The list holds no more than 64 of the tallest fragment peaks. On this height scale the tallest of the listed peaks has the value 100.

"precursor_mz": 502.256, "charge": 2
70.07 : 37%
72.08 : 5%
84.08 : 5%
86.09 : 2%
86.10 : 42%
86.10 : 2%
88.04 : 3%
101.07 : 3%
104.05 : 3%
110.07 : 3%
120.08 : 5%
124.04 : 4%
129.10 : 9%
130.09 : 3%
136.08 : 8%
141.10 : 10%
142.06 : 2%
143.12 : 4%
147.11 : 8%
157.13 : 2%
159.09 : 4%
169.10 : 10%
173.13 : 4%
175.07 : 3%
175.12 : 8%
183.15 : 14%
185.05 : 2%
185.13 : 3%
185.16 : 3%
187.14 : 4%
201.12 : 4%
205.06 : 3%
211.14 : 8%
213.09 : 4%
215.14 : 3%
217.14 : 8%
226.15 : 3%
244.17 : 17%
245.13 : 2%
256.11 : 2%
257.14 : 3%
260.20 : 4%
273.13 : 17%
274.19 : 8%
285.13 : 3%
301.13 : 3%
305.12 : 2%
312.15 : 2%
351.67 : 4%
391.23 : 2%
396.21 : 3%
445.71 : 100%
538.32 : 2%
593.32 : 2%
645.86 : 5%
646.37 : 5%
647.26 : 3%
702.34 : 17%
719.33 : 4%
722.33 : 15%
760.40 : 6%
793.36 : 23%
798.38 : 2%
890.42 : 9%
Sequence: LPAGNC(+57.02)FPK, probability 99%
PTMs: carbamidomethylation on C6 | Chemical formula: C45H70N12O12S | Theoretical neutral mass: 1002.4957 Da | Intensity explained: 64% | Cleavages seen: 6 of 8 | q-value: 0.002 | From protein: Uncharacterized protein (PSYICH_LOCUS6820, A0A9P0GC37) | Precursor neutral mass: 1002.497 Da | Specificity: one end was not made by the enzyme | Residues whose order the peaks leave open: G4-C6
Ion assignments: 147.11 y1, 244.17 y2, 391.23 y3, 722.33 y6, 793.36 y7, 890.42 y8, 445.71 y8^2, 211.14 b2, 129.10 y1-H2O, 130.09 y1-NH3, 226.15 y2-H2O, 183.15 a2, 141.10 internal-PA-CO, 169.10 internal-PA, 647.26 internal-PAGNC(+57.02)F, 70.07 imm P, 84.08 imm K-NH3, 86.10 imm L/I, 120.08 imm F

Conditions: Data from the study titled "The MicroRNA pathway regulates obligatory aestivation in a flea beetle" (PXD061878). Taxonomy: Psylliodes chrysocephalus. Experimental condition: material: whole body, adult females (pool of 4). Proteins were digested with trypsin. Instrument: Q Exactive; fragmentation: HCD.